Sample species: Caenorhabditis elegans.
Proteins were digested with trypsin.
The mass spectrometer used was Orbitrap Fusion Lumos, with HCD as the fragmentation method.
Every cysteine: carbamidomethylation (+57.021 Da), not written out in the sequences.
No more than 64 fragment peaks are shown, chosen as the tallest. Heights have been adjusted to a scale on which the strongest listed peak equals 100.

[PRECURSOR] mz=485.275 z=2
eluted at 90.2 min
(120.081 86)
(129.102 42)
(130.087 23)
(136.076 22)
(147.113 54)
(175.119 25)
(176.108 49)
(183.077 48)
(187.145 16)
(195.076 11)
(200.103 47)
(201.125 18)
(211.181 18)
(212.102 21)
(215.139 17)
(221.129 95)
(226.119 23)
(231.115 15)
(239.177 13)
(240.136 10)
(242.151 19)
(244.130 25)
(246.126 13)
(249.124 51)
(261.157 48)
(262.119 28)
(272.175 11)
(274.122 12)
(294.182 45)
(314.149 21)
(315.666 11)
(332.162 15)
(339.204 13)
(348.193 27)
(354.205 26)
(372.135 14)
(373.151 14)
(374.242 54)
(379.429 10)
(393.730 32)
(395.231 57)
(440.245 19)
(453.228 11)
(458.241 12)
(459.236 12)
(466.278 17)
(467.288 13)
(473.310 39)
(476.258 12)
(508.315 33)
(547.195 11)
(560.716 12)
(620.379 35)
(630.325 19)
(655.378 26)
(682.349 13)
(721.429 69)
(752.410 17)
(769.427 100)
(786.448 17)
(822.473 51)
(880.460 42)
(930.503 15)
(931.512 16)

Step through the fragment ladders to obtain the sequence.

A neutral mass of 968.535 Da follows from the precursor at m/z 485.275 with charge 2+.

Take water plus a proton (19.018) as the start and read the y series from the C-terminus:
y1 147.113: +128.095 = K
y2 261.157: +114.044 = N
y3 374.242: +113.085 = L/I
y4 473.310: +99.068 = V
y5 620.379: +147.069 = F
y6 721.429: +101.050 = T
y7 822.473: +101.044 = T
From: last y ion; to: whole peptide (MH+); difference: 147.07 = F

Peptide: FTTFVLNK | calculated mass: 968.533 Da. The steps do not tell L from I, so the letters chosen there are not shown by the ladders.

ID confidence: 99%
What each peak is: 120.081 F immonium; 129.102 y_1-H2O; 130.087 y_1-NH3; 147.113 y_1; 221.129 a_2; 231.115 b_2-H2O; 244.130 y_2-NH3; 249.124 b_2; 261.157 y_2; 332.162 b_3-H2O; 348.193 int(TFV); 374.242 y_3; 473.310 y_4; 620.379 y_5; 721.429 y_6; 822.473 y_7
Probable co-eluting peptide: AQNFLTFK, charge 2, m/z 484.76; its peaks: 200.103 b_2; 294.182 y_2; 314.149 b_3; 395.231 y_3; 508.315 y_4; 769.427 y_6